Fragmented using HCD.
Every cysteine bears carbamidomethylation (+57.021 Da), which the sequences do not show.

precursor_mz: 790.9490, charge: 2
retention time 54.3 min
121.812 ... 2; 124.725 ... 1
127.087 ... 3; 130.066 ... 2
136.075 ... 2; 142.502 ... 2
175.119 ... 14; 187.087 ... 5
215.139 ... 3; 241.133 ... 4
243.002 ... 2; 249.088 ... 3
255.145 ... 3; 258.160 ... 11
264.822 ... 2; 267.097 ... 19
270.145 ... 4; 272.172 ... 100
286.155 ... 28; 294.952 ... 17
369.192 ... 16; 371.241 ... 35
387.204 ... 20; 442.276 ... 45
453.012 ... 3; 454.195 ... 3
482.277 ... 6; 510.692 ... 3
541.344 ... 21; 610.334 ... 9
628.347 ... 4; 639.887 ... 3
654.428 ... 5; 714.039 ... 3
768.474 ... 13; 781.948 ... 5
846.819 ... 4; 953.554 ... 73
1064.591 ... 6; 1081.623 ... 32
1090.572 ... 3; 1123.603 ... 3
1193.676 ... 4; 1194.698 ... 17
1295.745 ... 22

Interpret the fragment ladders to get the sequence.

The precursor has m/z 790.9490 and charge 2+, which gives a neutral mass of 1579.883 Da.

For the y series, read from the C-terminus and start from water plus a proton (19.018):
y1 175.119: +156.101 = R
y2 272.172: +97.053 = P
y3 371.241: +99.069 = V
y4 442.276: +71.035 = A
y5 541.344: +99.068 = V
y6 654.428: +113.084 = L/I
y7 768.474: +114.046 = N
y9 953.554: +185.080 = possibly A + N, or G + Q
y10 1081.623: +128.069 = Q
y11 1194.698: +113.075 = L/I
y12 1295.745: +101.047 = T
Step from the last y ion to MH+: 285.15 = possibly E + R, or V + W

Take a proton (1.007) as the start and read the b series from the N-terminus:
b2 286.155: +285.148 = possibly E + R, or V + W
b3 387.204: +101.049 = T
b5 628.347: +241.143 = possibly L/I + Q

Result: <gap 285.148>TLQ<gap 185.080>NLVAVPR, incomplete where a mass is shown. L stands for leucine or isoleucine, which have the same mass.

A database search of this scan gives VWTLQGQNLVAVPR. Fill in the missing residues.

The gap of 285.148 is VW, calculated 285.148.
The gap of 185.080 is GQ, calculated 185.080.
Peptide mass: 1579.883 Da (calculated).

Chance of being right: 0.99
Matched peaks: y2 (272.172), y9 (953.554), y4 (442.276), y3 (371.241), y10 (1081.623), b2 (286.155), y12 (1295.745), y5 (541.344), b3 (387.204), y11 (1194.698), b3-H2O (369.192), y1 (175.119), y7 (768.474), a2 (258.160), b5-H2O (610.334), y10-NH3 (1064.591), b4-H2O (482.277), y6 (654.428), prec-H2O²⁺ (781.948), b5 (628.347), y2-NH3 (255.145), internal TL (215.139)